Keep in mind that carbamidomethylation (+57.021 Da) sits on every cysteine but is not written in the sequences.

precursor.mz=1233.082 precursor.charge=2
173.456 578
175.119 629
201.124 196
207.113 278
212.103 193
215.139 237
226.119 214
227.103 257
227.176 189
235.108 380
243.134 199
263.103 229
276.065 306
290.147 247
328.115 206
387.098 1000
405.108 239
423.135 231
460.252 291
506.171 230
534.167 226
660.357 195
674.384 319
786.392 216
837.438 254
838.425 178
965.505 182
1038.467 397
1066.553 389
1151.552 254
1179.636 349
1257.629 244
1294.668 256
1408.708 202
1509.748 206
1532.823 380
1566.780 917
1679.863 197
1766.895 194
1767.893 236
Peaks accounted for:
387.098 b3-H2O
1566.780 y14
175.119 y1
1066.553 y9
235.108 internal-FS
1179.636 y10
674.384 y6
276.065 internal-CD
460.252 y4
207.113 internal-FS-CO
1294.668 y11
290.147 y2
405.108 b3
215.139 internal-LT
1767.893 y16 M+1
423.135 internal-CDF
263.103 internal-DF
534.167 b4-H2O
1509.748 y13
1408.708 y12
1679.863 y15
201.124 internal-SI
1766.895 y16
965.505 y8
ID: ECDFFSIGTNDLTQYTLAVDR, probability 90%
Modifications: only the fixed ones
Monoisotopic mass: 2464.1217 Da
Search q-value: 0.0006
From protein: Phosphoenolpyruvate-protein phosphotransferase (ptsP, D5RFR8)
Residues the ladder does not order: E1-D3, Q14-Y15, T16-L17, A18-V19

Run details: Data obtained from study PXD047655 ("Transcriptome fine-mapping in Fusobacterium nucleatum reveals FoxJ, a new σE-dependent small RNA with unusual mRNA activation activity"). Species: Fusobacterium nucleatum subsp. nucleatum ATCC 23726. Experimental condition: strain: ATCC 23726; material: cells; genome: NZ_CP028109.1. The protease used was trypsin. Data were collected with HCD fragmentation on Orbitrap Fusion.